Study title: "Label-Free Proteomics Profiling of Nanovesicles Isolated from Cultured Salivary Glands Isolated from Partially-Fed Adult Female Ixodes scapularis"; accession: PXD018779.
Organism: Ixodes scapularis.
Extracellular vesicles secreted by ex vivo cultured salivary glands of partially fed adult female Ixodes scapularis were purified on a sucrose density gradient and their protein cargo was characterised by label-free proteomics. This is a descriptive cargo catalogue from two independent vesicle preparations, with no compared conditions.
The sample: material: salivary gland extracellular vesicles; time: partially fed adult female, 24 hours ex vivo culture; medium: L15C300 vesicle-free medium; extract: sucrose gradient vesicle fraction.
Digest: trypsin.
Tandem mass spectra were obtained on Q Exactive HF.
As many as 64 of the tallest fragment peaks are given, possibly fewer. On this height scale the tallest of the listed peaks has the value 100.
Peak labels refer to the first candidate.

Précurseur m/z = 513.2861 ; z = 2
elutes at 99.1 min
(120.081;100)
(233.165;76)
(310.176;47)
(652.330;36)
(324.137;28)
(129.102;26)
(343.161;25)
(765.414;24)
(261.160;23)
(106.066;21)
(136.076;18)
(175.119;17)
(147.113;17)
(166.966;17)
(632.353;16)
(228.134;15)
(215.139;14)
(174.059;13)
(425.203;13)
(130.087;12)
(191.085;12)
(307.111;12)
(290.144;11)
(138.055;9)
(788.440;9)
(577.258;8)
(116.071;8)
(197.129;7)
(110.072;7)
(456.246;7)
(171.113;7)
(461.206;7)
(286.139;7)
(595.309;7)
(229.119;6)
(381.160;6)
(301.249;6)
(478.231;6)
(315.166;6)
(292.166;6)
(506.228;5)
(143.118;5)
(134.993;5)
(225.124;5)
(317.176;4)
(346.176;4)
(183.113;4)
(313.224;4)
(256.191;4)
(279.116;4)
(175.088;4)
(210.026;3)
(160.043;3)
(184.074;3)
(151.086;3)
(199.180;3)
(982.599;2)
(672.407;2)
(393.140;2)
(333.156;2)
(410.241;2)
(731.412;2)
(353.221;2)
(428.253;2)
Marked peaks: imm F = 120.081, y1-H2O+ = 129.102, y1-NH3+ = 130.087, imm Y = 136.076, internal IG-CO = 143.118, y1+ = 147.113, internal IG = 171.113, internal IGG = 228.134, internal LD = 229.119, a2+ = 233.165, b2+ = 261.160, internal GLD = 286.139, y2-H2O+ = 292.166, y2+ = 310.176, internal GGLD = 343.161, y3+ = 425.203, y5+ = 595.309, y6+ = 652.330, y7+ = 765.414
Proposed peptide: LFIGGLDYK
Posterior probability: 0.99
Modified residues: none; Elemental formula: C50H76N10O13; Share of listed intensity explained: 59%; Bonds covered: 6 of 8; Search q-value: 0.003; Neutral mass: 1024.558 Da